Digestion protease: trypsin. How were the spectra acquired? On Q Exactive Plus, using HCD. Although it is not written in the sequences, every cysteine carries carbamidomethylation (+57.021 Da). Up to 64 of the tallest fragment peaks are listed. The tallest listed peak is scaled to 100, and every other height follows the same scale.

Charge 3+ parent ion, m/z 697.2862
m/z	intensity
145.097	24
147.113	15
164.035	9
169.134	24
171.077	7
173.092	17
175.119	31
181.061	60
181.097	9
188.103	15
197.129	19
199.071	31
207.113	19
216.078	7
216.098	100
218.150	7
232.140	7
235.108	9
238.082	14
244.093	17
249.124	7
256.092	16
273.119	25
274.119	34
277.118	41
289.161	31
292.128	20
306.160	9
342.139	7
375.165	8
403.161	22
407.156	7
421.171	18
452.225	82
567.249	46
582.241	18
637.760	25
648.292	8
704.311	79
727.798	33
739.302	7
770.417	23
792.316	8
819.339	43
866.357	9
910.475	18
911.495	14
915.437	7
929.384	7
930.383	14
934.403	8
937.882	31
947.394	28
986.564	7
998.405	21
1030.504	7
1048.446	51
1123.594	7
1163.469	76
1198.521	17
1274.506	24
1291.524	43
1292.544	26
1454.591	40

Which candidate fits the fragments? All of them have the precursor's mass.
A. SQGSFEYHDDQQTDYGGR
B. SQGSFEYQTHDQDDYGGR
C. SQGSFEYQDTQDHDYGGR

C
How many b and y ions match? 12 for A, 14 for B and 18 for C.

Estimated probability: 99%
Explained peaks: 175.12 is y1; 188.10 is a2; 199.07 is b2-NH3; 207.11 is internal-SF-CO; 216.10 is b2; 232.14 is y2; 235.11 is internal-SF; 244.09 is internal-QD; 249.12 is internal-FE-CO; 256.09 is b3-NH3; 273.12 is b3; 277.12 is internal-FE; 289.16 is y3; 292.13 is internal-YQ; 342.14 is b4-H2O; 403.16 is internal-EYQ-H2O; 407.16 is internal-YQD; 421.17 is internal-EYQ; 452.23 is y4; 567.25 is y5; 582.24 is y10++; 637.76 is y11-NH3++; 704.31 is y6; 727.80 is y12++; 792.32 is y13++; 819.34 is y7; 929.38 is y8-H2O; 937.88 is y16++; 947.39 is y8; 1048.45 is y9; 1163.47 is y10; 1274.51 is y11-NH3; 1291.52 is y11; 1454.59 is y12